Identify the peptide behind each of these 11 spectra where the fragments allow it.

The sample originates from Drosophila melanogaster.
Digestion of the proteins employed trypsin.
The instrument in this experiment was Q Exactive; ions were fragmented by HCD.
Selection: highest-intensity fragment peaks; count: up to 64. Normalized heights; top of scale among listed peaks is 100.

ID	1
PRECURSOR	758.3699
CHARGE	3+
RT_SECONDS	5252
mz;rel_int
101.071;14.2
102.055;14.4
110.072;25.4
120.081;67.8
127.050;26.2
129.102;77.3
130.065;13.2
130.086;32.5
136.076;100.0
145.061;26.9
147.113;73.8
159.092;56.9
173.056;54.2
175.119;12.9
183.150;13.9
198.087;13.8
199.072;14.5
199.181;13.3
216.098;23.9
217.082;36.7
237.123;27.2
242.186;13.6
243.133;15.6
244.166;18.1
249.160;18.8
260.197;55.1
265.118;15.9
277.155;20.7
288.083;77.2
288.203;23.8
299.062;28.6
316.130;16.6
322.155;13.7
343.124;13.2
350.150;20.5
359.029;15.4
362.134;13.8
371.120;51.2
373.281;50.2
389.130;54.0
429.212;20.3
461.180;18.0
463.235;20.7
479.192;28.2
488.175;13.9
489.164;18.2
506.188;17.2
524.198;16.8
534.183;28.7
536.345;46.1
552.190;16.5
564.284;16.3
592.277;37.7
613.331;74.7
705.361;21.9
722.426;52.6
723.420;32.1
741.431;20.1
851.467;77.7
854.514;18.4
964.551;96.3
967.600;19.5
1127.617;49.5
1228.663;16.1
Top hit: unknown
Neutral mass: 2272.088 Da

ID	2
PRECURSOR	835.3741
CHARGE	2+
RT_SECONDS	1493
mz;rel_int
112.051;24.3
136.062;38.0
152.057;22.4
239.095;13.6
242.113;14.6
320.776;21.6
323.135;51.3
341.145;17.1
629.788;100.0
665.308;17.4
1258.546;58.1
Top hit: [-17.0265]-QAASAPGEDDEGQKQR
How sure: 60%
Also possible: another sequence or form (40%)
Neutral mass: 1668.734 Da
Matched peaks: b4-H2O at 323.135, b4 at 341.145, y11++ at 629.788, y12++ at 665.308, y11 at 1258.546

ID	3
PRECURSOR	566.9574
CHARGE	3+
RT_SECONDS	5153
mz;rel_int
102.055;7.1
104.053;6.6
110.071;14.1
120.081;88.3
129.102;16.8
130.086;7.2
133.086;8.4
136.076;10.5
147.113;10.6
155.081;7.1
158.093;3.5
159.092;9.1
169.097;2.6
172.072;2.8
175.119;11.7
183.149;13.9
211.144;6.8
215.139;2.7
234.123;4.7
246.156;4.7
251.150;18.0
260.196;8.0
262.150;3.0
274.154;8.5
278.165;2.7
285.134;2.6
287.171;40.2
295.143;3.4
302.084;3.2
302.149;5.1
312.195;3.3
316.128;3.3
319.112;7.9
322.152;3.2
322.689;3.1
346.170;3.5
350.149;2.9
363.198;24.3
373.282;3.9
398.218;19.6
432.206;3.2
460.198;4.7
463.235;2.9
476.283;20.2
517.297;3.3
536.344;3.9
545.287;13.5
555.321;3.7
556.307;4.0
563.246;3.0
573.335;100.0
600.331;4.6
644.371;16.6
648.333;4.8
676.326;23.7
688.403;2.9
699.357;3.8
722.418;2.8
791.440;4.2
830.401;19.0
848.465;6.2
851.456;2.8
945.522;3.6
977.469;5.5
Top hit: unknown
Neutral mass: 1697.850 Da

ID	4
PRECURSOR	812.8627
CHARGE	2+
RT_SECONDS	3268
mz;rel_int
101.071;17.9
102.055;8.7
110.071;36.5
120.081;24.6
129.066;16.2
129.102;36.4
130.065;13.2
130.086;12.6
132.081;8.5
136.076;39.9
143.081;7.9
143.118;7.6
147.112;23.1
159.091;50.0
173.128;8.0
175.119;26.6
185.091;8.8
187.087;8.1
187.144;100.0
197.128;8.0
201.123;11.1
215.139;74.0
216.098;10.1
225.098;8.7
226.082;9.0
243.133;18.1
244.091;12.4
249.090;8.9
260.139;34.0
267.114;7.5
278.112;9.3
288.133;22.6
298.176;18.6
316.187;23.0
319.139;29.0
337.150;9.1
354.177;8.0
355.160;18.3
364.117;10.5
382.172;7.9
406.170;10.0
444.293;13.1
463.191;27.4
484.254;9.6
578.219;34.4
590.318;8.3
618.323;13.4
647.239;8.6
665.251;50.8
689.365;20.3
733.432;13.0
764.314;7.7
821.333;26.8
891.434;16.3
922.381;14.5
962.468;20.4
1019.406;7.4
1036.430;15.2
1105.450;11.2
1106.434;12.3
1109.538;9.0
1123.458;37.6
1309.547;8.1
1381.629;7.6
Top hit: not identified
Neutral mass: 1623.711 Da

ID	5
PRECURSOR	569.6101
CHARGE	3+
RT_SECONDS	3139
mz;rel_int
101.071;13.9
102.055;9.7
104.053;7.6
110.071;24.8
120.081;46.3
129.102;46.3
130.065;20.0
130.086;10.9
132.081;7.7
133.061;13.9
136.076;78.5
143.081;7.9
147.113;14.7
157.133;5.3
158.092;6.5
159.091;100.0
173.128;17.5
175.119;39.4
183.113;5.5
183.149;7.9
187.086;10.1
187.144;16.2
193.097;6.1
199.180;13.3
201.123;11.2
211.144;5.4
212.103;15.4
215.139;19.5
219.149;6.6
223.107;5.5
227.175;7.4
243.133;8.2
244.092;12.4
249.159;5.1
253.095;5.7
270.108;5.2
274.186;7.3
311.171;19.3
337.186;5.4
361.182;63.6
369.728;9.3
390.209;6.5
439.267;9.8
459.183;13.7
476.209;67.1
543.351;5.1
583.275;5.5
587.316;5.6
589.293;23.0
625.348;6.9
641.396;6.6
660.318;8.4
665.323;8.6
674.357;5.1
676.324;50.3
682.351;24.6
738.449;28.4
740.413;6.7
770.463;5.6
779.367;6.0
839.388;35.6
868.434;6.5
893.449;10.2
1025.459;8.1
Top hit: not identified
Neutral mass: 1705.808 Da

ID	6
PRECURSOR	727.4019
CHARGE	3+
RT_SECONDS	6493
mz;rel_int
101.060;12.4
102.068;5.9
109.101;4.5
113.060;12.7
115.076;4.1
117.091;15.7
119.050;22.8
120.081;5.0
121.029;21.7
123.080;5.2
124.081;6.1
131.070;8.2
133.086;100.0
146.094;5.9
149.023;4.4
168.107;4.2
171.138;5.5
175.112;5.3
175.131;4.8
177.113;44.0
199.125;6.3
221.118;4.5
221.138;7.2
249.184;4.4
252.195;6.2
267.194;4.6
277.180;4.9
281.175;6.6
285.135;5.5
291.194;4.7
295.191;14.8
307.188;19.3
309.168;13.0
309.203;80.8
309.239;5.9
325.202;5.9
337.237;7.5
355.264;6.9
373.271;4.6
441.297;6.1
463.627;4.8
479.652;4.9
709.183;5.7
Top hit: none found
Neutral mass: 2179.184 Da

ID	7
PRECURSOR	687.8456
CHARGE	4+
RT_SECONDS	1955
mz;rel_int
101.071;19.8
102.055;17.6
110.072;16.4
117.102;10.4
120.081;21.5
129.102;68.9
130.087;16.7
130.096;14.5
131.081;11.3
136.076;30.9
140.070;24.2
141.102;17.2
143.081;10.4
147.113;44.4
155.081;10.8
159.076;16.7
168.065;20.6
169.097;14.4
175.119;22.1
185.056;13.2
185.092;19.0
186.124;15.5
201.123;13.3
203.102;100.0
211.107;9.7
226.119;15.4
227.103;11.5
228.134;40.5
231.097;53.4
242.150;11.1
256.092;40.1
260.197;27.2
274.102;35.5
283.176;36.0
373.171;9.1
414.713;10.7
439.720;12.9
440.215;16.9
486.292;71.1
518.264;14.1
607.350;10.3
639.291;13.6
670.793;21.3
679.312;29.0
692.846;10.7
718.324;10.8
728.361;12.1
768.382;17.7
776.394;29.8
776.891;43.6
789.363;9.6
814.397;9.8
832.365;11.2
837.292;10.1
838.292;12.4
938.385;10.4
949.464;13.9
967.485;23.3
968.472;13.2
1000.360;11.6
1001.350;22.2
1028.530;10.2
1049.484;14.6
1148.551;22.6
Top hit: TEPGKPGAVDSSAPAGGNQNNNAKPEIK
How sure: 60%
Also possible: another sequence or form (40%)
Neutral mass: 2747.353 Da
Matched peaks: immonium Q at 101.071, immonium E at 102.055, y1-H2O at 129.102, y1-NH3 at 130.087, y1 at 147.113, a2 at 203.102, internal PGA at 226.119, internal GAV at 228.134, b2 at 231.097, y2 at 260.197, internal PGK at 283.176, internal AVDS at 373.171, internal PGAVD at 440.215, y4 at 486.292, y15++ at 776.394, y15++ M+1 at 776.891

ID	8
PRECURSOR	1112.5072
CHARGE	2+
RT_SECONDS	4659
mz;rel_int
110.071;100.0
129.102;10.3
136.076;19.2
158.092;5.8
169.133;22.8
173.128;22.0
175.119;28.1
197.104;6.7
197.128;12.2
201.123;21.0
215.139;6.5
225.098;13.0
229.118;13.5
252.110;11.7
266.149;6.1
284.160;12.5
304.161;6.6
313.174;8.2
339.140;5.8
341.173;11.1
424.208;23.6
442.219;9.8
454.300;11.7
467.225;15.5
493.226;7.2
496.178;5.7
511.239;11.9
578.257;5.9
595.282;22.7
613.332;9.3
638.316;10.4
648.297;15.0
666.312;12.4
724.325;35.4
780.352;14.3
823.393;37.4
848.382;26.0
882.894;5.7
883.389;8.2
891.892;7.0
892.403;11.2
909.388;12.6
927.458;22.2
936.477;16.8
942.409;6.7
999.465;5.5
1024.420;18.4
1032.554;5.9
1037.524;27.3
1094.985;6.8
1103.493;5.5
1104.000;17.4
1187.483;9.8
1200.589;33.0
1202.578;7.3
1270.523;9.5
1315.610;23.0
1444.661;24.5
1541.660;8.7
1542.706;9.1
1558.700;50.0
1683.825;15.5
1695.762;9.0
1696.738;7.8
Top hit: unidentified
Neutral mass: 2223.000 Da

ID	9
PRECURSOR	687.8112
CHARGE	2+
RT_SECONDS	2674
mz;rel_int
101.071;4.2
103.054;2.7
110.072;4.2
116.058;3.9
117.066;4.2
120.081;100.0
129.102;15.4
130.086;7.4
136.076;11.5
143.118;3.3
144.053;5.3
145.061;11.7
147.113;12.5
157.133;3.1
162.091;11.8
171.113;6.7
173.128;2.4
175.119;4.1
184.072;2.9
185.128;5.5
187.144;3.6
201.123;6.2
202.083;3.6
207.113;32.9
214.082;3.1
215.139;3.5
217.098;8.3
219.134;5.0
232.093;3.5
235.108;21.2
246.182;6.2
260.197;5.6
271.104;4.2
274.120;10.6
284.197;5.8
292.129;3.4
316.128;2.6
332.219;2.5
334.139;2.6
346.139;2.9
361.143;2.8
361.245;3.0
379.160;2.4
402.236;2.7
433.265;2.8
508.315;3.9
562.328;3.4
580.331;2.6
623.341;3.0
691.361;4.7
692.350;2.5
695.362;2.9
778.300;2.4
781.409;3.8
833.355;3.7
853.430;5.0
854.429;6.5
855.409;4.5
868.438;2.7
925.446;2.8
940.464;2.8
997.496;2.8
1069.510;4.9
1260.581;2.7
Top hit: none found
Neutral mass: 1373.608 Da

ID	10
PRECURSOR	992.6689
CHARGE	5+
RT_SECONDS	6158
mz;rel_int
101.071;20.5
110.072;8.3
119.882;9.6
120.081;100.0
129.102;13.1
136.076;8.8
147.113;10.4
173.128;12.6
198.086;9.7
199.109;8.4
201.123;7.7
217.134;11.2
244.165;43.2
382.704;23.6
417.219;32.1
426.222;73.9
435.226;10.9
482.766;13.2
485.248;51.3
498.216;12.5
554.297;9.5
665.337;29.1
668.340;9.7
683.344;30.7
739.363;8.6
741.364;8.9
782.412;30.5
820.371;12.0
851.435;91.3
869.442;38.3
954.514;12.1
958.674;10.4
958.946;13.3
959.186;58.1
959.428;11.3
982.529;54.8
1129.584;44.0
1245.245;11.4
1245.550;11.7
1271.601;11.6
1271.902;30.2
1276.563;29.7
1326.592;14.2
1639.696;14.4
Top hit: unknown
Neutral mass: 4958.308 Da

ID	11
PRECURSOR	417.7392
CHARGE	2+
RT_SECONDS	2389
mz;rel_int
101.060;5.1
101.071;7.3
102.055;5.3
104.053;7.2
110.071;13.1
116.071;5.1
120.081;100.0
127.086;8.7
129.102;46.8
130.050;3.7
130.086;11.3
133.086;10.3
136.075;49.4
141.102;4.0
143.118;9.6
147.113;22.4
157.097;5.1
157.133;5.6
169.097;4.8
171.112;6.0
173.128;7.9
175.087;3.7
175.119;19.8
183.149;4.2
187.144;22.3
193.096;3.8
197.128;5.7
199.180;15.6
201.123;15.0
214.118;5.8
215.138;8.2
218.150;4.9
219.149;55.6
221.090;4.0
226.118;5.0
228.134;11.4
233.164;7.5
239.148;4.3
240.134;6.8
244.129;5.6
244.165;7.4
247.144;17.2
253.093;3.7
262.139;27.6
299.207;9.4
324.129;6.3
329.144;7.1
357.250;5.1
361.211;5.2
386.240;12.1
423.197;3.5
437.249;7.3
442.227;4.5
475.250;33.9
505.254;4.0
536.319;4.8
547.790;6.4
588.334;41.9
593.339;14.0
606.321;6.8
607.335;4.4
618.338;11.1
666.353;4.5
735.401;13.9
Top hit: no peptide assigned
Neutral mass: 833.464 Da